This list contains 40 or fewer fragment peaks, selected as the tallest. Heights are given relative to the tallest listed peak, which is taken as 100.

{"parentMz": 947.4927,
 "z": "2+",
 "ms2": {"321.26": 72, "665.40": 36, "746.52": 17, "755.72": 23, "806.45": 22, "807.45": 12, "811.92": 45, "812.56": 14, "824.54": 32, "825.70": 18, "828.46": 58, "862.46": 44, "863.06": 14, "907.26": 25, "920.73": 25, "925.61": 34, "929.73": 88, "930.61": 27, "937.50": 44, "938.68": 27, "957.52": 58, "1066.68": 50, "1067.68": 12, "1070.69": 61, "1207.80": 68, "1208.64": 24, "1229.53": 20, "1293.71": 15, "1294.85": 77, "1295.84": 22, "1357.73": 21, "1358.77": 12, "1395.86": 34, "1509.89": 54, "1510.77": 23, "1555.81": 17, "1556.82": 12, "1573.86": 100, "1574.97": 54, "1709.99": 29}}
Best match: GITINTSHIEYQTDK[Label:13C(6)15N(2)]R[Label:13C(6)15N(4)]
Confidence: secure
Could also be: n/a
Mods: a heavy SILAC label on K15 and a heavy SILAC label on R16; Theoretical neutral mass: 1892.9711 Da; Error: -0.1 ppm; Explained intensity: 82%; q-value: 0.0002; Protein match: Elongation factor Tu (tuf, A6QEK0); Taxon: Staphylococcus aureus; Measured neutral mass: 1892.971 Da
Fragment assignments: 321.26 = y2; 665.40 = y5; 828.46 = y6; 957.52 = y7; 1070.69 = y8; 1207.80 = y9; 1294.85 = y10; 1395.86 = y11; 1509.89 = y12; 755.72 = y12^2; 811.92 = y13^2; 862.46 = y14^2; 824.54 = b8; 937.50 = b9; 1066.68 = b10; 1229.53 = b11; 1357.73 = b12; 1573.86 = b14; 1709.99 = b15; 746.52 = y12-H2O^2; 806.45 = b8-H2O; 920.73 = b9-NH3; 1555.81 = b14-H2O; 807.45 = b8-H2O 13C; 825.70 = b8 13C; 1067.68 = b10 13C; 1208.64 = y9 13C; 1295.84 = y10 13C; 1358.77 = b12 13C; 1510.77 = y12 13C; 1574.97 = b14 13C

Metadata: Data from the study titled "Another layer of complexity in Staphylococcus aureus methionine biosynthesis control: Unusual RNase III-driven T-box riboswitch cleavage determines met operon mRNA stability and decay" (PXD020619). Sample origin: Staphylococcus aureus subsp. aureus str. Newman. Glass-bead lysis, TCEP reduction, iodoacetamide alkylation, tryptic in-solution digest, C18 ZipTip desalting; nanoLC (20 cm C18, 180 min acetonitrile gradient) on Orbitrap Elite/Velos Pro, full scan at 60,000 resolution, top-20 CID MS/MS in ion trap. Sample details: strain: Newman; material: cells; medium: chemically defined medium without methionine; treatment: methionine addition after methionine deprivation; dose: 10 mM methionine. Peptides were produced with trypsin as the protease. The fragment scans are low resolution (about ±0.5 m/z).